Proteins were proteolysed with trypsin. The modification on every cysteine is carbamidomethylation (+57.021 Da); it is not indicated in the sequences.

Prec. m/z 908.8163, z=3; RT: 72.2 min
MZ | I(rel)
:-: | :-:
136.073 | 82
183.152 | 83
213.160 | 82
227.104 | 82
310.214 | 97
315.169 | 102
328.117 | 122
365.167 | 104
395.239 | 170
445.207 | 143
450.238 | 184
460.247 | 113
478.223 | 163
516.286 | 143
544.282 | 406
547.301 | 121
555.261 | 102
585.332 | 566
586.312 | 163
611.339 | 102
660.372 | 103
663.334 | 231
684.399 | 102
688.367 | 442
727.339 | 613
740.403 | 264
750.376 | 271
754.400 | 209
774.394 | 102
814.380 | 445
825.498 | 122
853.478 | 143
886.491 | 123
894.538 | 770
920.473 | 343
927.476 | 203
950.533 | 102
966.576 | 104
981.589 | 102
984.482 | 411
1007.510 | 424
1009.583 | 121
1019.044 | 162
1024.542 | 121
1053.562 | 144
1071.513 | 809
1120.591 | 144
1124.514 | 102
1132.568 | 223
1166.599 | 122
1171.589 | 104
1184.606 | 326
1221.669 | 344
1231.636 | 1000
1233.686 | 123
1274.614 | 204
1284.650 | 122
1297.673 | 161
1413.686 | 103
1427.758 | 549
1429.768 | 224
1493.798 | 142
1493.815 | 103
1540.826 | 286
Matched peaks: Imm-Y 136.073 | int. VI 213.160 | int. PVI 310.214 | int. SGGL 315.169 | y3 395.239 | int. PPSY 445.207 | a5 450.238 | b5 478.223 | int. PPSYV 544.282 | a7 660.372 | b7 688.367 | y6 727.339 | y7-64 750.376 | y7 814.380 | y9-64 920.473 | y8 927.476 | y9 984.482 | y10-64 1007.510 | y19^2+ 1019.044 | y10 1071.513 | y11-64 1120.591 | b11 1132.568 | y11-18 1166.599 | y11 1184.606 | b12 1231.636 | y12-64 1233.686 | y12 1297.673 | b14 1427.758 | y14 1493.798 | b15 1540.826
Sequence: YSGGLPLPPSYVPVILSGLSGQM[Oxidation]TFK
Reliability: good
Close rivals: none
Theoretical neutral mass: 2723.4244 Da; Error: +1.0 ppm; Bond coverage: 12 of 25; Precursor neutral mass: 2723.427 Da; Residues whose order the peaks leave open: Y1-L5, P6-L7, P8-Y11, P13-V14, G21-M23, T24-K26